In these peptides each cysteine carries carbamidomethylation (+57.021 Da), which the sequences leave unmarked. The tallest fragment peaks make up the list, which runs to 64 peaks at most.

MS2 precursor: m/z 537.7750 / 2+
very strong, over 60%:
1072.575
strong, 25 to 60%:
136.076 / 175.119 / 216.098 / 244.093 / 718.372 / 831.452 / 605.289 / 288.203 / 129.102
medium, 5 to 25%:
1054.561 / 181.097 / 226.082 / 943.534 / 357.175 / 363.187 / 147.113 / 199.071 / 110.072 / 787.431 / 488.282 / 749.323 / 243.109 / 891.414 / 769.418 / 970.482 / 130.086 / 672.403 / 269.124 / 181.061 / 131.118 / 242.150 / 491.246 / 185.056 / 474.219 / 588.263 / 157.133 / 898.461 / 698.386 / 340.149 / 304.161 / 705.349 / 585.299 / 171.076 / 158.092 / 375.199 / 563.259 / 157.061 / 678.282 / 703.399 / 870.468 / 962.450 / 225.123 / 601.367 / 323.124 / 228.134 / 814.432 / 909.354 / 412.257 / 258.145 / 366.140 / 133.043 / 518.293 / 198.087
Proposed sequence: NELLNQSEK (99%)
Modifications: none
Chemical formula: C44H75N13O18
Monoisotopic mass: 1073.5353 Da
Precursor error: +0.1 ppm
Share of listed intensity explained: 35%
Backbone bonds with an ion: 6 of 8
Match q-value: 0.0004
Protein match: Telomerase reverse transcriptase (LOC118270793, A0A9R0D6U6)
Residues: 273-281
Neutral mass: 1073.535 Da
Stretches of unproven order: N1-E2, S7-E8
Interpreted peaks: 216.10 a(2)+; 244.09 b(2)+; 718.37 y(6)+; 831.45 y(7)+; 605.29 y(5)+; 129.10 y(1)-H2O+; 226.08 b(2)-H2O+; 357.18 b(3)+; 363.19 y(3)+; 147.11 y(1)+; 130.09 y(1)-NH3+; 491.25 y(4)+; 474.22 y(4)-NH3+; 588.26 y(5)-NH3+; 340.15 b(3)-NH3+; 814.43 y(7)-NH3+; 258.15 y(2)-H2O+

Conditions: Organisms in this study: Spodoptera frugiperda and Trichoplusia ni. Sample conditions: strain: Sf21; material: cells; extract: tryptic peptides, high pH reversed-phase prefractionated; method: MaxQuant Andromeda peak list, HCD FTMS. Proteins were proteolysed with trypsin. Multiply charged fragments may be listed at their singly charged m/z, since the data were charge-deconvoluted.